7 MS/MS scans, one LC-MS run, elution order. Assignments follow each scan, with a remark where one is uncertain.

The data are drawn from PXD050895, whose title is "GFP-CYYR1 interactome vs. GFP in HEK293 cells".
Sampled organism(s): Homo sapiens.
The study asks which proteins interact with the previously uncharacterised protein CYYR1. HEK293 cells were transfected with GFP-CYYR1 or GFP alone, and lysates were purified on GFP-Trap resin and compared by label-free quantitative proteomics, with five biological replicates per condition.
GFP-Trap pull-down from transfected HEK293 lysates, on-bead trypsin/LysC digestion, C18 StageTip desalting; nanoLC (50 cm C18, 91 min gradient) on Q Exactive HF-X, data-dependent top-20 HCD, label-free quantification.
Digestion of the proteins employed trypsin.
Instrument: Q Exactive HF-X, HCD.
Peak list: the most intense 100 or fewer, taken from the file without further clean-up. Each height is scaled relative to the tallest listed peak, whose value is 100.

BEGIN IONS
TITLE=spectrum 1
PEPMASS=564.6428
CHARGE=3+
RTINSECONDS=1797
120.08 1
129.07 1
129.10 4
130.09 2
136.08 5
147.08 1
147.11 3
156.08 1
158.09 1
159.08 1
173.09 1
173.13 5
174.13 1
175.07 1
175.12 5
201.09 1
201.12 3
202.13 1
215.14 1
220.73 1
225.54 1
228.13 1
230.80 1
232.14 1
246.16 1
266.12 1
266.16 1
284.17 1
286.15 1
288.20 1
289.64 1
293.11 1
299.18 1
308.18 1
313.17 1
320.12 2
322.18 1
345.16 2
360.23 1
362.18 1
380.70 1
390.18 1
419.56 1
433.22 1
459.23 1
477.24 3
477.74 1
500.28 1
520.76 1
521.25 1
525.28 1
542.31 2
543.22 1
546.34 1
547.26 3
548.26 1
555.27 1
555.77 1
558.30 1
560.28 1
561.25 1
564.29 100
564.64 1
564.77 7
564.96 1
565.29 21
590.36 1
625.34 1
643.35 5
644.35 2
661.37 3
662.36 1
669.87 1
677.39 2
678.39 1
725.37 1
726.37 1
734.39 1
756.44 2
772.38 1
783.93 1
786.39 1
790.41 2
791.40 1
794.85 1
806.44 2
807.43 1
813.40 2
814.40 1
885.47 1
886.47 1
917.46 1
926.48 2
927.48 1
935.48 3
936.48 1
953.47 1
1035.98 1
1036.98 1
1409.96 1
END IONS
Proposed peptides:
  RGITNTLEESSSLKR with an M+1 precursor (confident, 99%)
PTMs: none | Calculated monoisotopic mass: 1689.9010 Da | Cleavages seen: 7 of 14 | Protein: DNA excision repair protein ERCC-5 (ERCC5, P28715) | Species: Homo sapiens
Identified fragments:
- 158.09: y1-NH3
- 175.12: y1
- 313.17: b6-H2O^2+
- 322.18: b6^2+
- 459.23: y8-H2O^2+
- 525.28: b5-NH3
- 542.31: b5
- 590.36: y5
- 625.34: b6-H2O
- 643.35: b6
- 644.35: b6 iso1
- 677.39: y6
- 678.39: y6 iso1
- 756.44: b7
- 806.44: y7
- 807.43: y7 iso1
- 885.47: b8
- 886.47: b8 iso1
- 917.46: y8-H2O
- 935.48: y8
- 936.48: y8 iso1

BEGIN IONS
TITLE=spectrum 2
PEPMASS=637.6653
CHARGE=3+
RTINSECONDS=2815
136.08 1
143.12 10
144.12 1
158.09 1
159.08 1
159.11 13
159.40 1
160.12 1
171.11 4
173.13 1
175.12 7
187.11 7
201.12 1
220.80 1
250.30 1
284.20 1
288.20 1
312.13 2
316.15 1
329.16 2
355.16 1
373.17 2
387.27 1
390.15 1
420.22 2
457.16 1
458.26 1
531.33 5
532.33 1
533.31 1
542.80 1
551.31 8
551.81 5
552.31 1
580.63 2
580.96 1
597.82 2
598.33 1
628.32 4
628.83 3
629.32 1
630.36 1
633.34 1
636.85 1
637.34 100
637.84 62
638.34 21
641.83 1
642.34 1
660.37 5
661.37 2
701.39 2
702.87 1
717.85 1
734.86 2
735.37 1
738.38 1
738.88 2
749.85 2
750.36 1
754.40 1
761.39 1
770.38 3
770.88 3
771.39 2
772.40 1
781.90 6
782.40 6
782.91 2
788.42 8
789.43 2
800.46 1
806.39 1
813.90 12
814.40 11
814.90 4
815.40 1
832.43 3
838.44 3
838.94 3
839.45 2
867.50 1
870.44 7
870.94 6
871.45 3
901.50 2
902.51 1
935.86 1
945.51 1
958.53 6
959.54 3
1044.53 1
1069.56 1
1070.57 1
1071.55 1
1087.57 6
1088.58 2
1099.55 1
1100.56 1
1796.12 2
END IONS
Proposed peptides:
  GIISAADRLEAAEM(+15.99)YRK with an M+1 precursor (likely, 75%)
  anything else (unlikely, 25%)
Identified fragments:
- 136.08: immonium Y
- 143.12: a2
- 144.12: a2 iso1
- 171.11: b2
- 284.20: b3
- 580.63: y15^3+
- 580.96: y15^3+ iso1
- 628.32: b7
- 641.83: y10^2+
- 702.87: y12-CH4SO^2+
- 734.86: y12^2+
- 735.37: y12^2+ iso1
- 738.38: y13-CH4SO^2+
- 738.88: y13-CH4SO^2+ iso1
- 770.38: y13^2+
- 770.88: y13^2+ iso1
- 781.90: y14-CH4SO^2+
- 782.40: y14-CH4SO^2+ iso1
- 813.90: y14^2+
- 814.40: y14^2+ iso1
- 814.90: y14^2+ iso2
- 815.40: y14^2+ iso3
- 838.44: y15-CH4SO^2+
- 870.44: y15^2+
- 870.94: y15^2+ iso1
- 871.45: y15^2+ iso2

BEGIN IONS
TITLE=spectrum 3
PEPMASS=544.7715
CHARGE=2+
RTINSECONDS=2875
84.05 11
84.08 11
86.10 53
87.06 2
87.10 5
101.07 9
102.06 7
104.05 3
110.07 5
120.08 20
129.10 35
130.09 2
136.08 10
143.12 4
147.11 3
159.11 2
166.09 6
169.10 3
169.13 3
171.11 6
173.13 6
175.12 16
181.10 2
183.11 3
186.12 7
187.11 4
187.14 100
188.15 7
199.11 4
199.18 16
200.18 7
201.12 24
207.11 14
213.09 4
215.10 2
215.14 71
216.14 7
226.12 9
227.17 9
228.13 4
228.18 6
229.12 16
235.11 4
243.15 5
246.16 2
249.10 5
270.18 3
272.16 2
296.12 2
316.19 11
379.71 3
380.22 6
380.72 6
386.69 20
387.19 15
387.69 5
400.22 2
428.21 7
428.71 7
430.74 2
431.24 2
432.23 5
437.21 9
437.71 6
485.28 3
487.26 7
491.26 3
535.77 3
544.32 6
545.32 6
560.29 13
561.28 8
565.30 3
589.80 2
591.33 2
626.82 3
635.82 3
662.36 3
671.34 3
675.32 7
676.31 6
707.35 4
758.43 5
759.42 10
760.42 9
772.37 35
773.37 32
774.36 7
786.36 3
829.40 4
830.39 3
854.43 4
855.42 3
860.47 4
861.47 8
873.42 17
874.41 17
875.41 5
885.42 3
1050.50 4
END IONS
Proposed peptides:
  TLTPDQWAR with an M+1 precursor (probable, 90%)
PTMs: none | Calculated monoisotopic mass: 1086.5458 Da | Cleavages seen: 7 of 8 | Protein: BolA-like protein 2 (BOLA2, Q9H3K6) | Species: Homo sapiens
Identified fragments:
- 84.05: immonium Q-NH3
- 86.10: immonium L/I
- 87.10: immonium L/I iso1
- 101.07: immonium Q
- 171.11: internal TP-CO
- 175.12: y1
- 181.10: internal TP-H2O
- 187.14: a2
- 188.15: a2 iso1
- 199.11: internal TP
- 213.09: internal PD
- 215.14: b2
- 216.14: b2 iso1
- 246.16: y2
- 316.19: b3
- 386.69: y6^2+
- 387.19: y6^2+ iso1
- 387.69: y6^2+ iso2
- 428.21: y7-H2O^2+
- 432.23: y3
- 437.21: y7^2+
- 535.77: parent-NH3^2+
- 560.29: y4
- 675.32: y5
- 772.37: y6
- 873.42: y7

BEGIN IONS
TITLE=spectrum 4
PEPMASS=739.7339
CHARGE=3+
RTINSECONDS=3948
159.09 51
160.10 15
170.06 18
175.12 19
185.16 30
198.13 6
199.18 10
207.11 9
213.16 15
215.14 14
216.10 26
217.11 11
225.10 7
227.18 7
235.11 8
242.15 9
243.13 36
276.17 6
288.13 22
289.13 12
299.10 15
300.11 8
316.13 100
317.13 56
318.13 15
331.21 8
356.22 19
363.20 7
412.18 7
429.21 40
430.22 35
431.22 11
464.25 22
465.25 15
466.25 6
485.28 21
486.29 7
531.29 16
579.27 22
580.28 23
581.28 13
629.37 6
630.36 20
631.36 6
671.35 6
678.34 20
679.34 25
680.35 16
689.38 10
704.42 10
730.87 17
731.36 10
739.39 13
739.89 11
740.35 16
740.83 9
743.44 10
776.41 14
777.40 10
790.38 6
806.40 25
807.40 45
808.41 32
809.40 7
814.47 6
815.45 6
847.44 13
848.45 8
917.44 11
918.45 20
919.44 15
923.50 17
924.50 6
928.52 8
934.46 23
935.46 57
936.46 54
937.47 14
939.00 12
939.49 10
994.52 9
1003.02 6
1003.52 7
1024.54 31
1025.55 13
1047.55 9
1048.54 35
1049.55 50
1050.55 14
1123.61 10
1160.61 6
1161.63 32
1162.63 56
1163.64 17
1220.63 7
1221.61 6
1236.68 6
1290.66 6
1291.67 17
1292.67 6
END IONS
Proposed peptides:
  VLQTEQAVKEYNALVAQ(+0.98)GVR (probable, 90%)
PTMs: deamidation on Q17 | Calculated monoisotopic mass: 2216.1801 Da | Cleavages seen: 10 of 19 | Protein: Mth938 domain-containing protein (AAMDC, Q9H7C9) | Species: Homo sapiens
Identified fragments:
- 175.12: y1
- 185.16: a2
- 213.16: b2
- 331.21: y3
- 531.29: y5
- 630.36: y6
- 743.44: y7
- 814.47: y8
- 928.52: y9
- 939.00: y17^2+
- 994.52: y18-NH3^2+
- 1003.02: y18^2+
- 1003.52: y18^2+ iso1
- 1220.63: y11

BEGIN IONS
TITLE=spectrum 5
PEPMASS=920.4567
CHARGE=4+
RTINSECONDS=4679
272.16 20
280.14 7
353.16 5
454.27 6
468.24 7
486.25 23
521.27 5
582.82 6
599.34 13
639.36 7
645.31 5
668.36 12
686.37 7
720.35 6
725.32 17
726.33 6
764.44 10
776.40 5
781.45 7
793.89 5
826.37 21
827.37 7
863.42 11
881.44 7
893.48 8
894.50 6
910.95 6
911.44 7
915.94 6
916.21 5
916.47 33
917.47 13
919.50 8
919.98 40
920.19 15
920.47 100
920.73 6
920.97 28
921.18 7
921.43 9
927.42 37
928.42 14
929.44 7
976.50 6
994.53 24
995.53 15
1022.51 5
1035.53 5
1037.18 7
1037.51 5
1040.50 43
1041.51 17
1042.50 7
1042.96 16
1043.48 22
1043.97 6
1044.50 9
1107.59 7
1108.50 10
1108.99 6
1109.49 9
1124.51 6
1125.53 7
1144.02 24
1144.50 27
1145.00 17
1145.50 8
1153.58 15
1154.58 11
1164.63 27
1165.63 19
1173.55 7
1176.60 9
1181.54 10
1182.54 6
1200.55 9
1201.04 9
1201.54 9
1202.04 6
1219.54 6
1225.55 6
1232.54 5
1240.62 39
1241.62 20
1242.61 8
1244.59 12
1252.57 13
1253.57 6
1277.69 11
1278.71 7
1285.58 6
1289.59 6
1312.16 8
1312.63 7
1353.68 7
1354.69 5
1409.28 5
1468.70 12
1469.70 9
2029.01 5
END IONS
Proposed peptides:
  AAHSEGNTTAGLDMREGTIGDMAILGITESFQVKR with an M+2 precursor (probable, 90%)
PTMs: none | Calculated monoisotopic mass: 3675.7985 Da | Cleavages seen: 12 of 34 | Protein: T-complex protein 1 subunit beta (CCT2, P78371) | Species: Homo sapiens
Identified fragments:
- 280.14: b3
- 582.82: y10^2+
- 639.36: y11^2+
- 764.44: y6
- 893.48: y7
- 976.50: y8-H2O
- 994.53: y8
- 995.53: y8 iso1
- 1042.96: b21^2+
- 1107.59: y9
- 1108.50: b22^2+
- 1108.99: b22^2+ iso1
- 1109.49: b22^2+ iso2
- 1125.53: b33^3+
- 1144.02: b23^2+
- 1164.63: y10
- 1165.63: y10 iso1
- 1200.55: b24^2+
- 1225.55: b13
- 1285.58: b26^2+

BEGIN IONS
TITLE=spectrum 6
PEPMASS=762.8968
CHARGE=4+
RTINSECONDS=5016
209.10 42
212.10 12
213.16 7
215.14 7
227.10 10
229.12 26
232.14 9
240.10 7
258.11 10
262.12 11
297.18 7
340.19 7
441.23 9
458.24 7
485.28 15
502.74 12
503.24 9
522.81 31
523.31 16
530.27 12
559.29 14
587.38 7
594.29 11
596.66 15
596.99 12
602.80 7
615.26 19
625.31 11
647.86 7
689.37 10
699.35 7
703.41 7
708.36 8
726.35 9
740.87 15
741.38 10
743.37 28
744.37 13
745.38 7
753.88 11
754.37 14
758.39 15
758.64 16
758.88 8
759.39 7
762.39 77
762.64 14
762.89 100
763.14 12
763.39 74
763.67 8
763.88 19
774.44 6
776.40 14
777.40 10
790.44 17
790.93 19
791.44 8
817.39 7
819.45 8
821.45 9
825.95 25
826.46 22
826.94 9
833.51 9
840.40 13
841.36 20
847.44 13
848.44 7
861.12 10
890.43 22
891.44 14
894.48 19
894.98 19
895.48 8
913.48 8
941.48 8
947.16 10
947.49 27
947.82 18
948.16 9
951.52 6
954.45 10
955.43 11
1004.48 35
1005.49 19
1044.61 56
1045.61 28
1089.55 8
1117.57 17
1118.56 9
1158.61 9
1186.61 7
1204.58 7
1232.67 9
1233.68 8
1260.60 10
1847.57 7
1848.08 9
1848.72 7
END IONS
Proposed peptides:
  AHTSAHQWDLLHAGLDAFLVVGDVYRR with an M+1 precursor (probable, 90%)
PTMs: none | Calculated monoisotopic mass: 3046.5526 Da | Cleavages seen: 7 of 26 | Protein: Phenylalanine--tRNA ligase, mitochondrial (FARS2, O95363) | Species: Homo sapiens
Identified fragments:
- 209.10: b2
- 297.18: y4^2+
- 596.66: y16^3+
- 596.99: y16^3+ iso1
- 647.86: y11^2+
- 699.35: b12^2+
- 726.35: b13-NH3^2+
- 754.37: b14-H2O^2+
- 758.39: parent-NH3^4+
- 758.64: parent-NH3^4+ iso1
- 758.88: parent-NH3^4+ iso2
- 762.64: parent^4+
- 762.89: parent^4+ iso1
- 763.14: parent^4+ iso2
- 790.44: y14^2+
- 825.95: y15^2+
- 826.46: y15^2+ iso1
- 847.44: y7-NH3
- 848.44: y7-NH3 iso1
- 894.48: y16^2+
- 894.98: y16^2+ iso1
- 895.48: y16^2+ iso2
- 913.48: y24^3+
- 947.16: y25^3+
- 947.49: y25^3+ iso1
- 1260.60: b11

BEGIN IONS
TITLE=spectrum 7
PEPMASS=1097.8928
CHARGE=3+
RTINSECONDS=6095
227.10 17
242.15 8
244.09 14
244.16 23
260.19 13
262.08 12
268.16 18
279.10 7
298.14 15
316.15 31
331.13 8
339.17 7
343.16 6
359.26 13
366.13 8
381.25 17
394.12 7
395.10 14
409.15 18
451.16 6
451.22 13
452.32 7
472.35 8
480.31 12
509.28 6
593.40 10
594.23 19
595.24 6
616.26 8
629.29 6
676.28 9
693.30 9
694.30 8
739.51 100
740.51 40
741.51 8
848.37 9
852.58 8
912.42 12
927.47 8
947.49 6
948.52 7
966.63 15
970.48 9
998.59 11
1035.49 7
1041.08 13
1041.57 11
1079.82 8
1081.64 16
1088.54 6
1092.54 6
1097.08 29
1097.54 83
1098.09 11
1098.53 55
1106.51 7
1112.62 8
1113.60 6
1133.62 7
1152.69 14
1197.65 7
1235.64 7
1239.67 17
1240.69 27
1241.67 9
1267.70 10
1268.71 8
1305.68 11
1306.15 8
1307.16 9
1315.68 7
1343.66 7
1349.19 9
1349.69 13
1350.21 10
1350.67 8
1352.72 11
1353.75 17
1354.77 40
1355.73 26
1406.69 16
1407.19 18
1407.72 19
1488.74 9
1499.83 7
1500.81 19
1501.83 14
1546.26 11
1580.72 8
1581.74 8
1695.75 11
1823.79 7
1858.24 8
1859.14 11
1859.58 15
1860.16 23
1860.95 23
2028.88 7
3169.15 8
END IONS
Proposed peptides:
  LSDYDSSEEAIRTLDQISDADNIPGLLVLK with an M+1 precursor (confident, 99%)
PTMs: none | Calculated monoisotopic mass: 3289.6565 Da | Cleavages seen: 19 of 29 | Protein: Superkiller complex protein 3 (SKIC3, Q6PGP7) | Species: Homo sapiens
Identified fragments:
- 260.19: y2
- 268.16: internal IPG
- 298.14: b3-H2O
- 316.15: b3
- 343.16: internal DNI
- 359.26: y3
- 381.25: internal IPGL
- 394.12: internal DYD
- 472.35: y4
- 480.31: internal PGLLV
- 594.23: b5
- 595.24: b5 iso1
- 739.51: y7
- 740.51: y7 iso1
- 741.51: y7 iso2
- 848.37: b15^2+
- 852.58: y8
- 912.42: b16^2+
- 966.63: y9
- 1041.08: y19^2+
- 1041.57: y19^2+ iso1
- 1081.64: y10
- 1097.54: parent^3+
- 1152.69: y11
- 1197.65: y22^2+
- 1267.70: y12
- 1268.71: y12 iso1
- 1305.68: y24^2+
- 1349.19: y25^2+
- 1349.69: y25^2+ iso1
- 1354.77: y13
- 1406.69: y26^2+
- 1407.19: y26^2+ iso1
- 1580.72: b14
- 1695.75: b15
- 1823.79: b16